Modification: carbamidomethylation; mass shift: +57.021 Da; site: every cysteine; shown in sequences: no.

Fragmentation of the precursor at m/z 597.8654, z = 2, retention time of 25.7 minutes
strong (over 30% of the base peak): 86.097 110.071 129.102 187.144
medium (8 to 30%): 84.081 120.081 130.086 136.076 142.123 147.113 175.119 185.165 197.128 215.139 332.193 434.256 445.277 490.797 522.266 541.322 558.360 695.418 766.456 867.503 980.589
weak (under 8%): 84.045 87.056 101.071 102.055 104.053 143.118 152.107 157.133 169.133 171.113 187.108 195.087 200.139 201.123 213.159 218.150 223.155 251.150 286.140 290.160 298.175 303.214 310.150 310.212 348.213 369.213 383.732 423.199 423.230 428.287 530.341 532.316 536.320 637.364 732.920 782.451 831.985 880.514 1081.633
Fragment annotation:
84.081 → imm. K-NH3
86.097 → imm. L/I
110.071 → imm. H
129.102 → y1-H2O
130.086 → y1-NH3
143.118 → internal LG-CO
147.113 → y1
171.113 → internal LG
187.144 → a2
197.128 → b2-H2O
200.139 → y2-H2O
201.123 → y2-NH3
215.139 → b2
218.150 → y2
223.155 → internal HL-CO
251.150 → internal HL
310.150 → internal TAH
310.212 → b3-H2O
332.193 → y4
348.213 → y7²⁺
383.732 → y8²⁺
434.256 → y9²⁺
445.277 → y5
490.797 → y10²⁺
532.316 → y11-H2O²⁺
541.322 → y11²⁺
558.360 → y6
637.364 → b6
695.418 → y7
766.456 → y8
867.503 → y9
980.589 → y10
1081.633 → y11
Interpretation: ITLTAHLLGGAK
Reliability: firm, 99%
Runners-up: nothing close
Elemental formula: C54H95N15O15
Calculated mass: 1193.7132 Da
Mass error: +2.5 ppm
Explained intensity: 75%
Bonds covered: 10 of 11
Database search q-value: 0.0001
From protein: Class II Aldolase and Adducin domain protein (fucA, C7GD22)
Protein positions: 186-197
Taxon: Roseburia intestinalis
Neutral mass: 1193.716 Da
Residues the ladder does not order: none

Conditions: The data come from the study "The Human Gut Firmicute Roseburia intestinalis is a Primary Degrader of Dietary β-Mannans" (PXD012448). This one is from Roseburia intestinalis L1-82. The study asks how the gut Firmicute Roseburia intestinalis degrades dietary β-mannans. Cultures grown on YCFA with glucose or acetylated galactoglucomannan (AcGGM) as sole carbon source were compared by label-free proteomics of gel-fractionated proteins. Sample conditions: strain: L1-82; genome: PRJNA30005; medium: YCFA with 0.5% glucose; time: mid-exponential phase. Enzyme used for proteolysis: trypsin. Instrument: Q Exactive, HCD.